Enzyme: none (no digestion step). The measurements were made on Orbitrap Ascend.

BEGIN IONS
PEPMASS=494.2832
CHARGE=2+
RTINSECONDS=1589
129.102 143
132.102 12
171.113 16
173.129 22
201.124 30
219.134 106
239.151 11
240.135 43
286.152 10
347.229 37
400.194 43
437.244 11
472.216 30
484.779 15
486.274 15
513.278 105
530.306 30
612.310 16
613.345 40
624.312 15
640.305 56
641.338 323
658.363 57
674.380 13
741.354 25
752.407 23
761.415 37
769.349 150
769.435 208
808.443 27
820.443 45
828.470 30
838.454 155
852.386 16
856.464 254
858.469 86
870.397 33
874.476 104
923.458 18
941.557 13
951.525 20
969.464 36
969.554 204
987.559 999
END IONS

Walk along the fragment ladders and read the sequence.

Since the precursor at m/z 494.2832 has charge 2+, its neutral mass is 986.552 Da.

y-ion series, C-terminus onward, starting at 19.018 (water plus a proton):
y1 132.102: +113.084 = L/I
y2 219.134: +87.032 = S
y3 347.229: +128.095 = K
Beyond the last y ion, up to the whole peptide (MH+): 640.33 = residues not identified by this step

b series, N-terminal end first, starting from the mass of a proton (1.007):
b2 286.152: +285.145 = possibly E + R, or V + W
b3 400.194: +114.042 = N
b4 513.278: +113.084 = L/I
b5 641.338: +128.060 = Q
b6 769.435: +128.097 = K
b7 856.464: +87.029 = S
Delta (MH+ - H2O - last b): 113.08 = L/I

These steps get as far as <gap 285.145>NLQKSL, leaving the gaps open. L stands for leucine or isoleucine, which have the same mass.

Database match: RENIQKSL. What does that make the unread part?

RE accounts for the 285.145 gap (calc. 285.144).
Calculated mass 986.551 Da; observed 986.552 Da.

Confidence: 99%
Fragment annotation:
  132.102 y1
  201.124 y2-H2O
  219.134 y2
  286.152 b2
  347.229 y3
  400.194 b3
  513.278 b4
  613.345 a5
  624.312 b5-NH3
  641.338 b5
  752.407 b6-NH3
  769.435 b6
  828.470 a7
  838.454 b7-H2O
  856.464 b7
  987.559 prec